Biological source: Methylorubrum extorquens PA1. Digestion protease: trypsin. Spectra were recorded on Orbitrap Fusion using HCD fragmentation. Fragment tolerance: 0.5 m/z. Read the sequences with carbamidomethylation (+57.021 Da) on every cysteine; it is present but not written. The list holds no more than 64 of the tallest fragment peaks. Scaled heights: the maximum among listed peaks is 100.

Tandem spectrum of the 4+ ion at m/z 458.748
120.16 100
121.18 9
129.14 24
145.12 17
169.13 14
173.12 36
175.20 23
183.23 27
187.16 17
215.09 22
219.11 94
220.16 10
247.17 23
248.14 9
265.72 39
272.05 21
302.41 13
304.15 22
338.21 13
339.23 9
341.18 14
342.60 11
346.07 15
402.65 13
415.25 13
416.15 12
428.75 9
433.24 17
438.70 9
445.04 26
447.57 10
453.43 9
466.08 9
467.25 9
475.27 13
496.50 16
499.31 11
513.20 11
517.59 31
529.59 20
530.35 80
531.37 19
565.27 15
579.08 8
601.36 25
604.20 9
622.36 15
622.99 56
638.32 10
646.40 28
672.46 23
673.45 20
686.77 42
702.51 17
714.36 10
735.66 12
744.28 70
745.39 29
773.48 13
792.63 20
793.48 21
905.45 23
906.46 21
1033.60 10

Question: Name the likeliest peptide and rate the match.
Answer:
  VFVDGAPIKLTSHEYR: near certain

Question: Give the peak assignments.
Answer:
y(1) 175.20
y(2) 338.21
y(3) 467.25
y(4) 604.20
y(6) 792.63
y(7) 905.45
y(7)^2+ 453.43
y(8) 1033.60
y(8)^2+ 517.59
y(10)^2+ 622.36
y(12)^2+ 686.77
y(13)^2+ 744.28
y(14)^2+ 793.48
y(14)^3+ 529.59
b(2) 247.17
a(2) 219.11
F immonium 120.16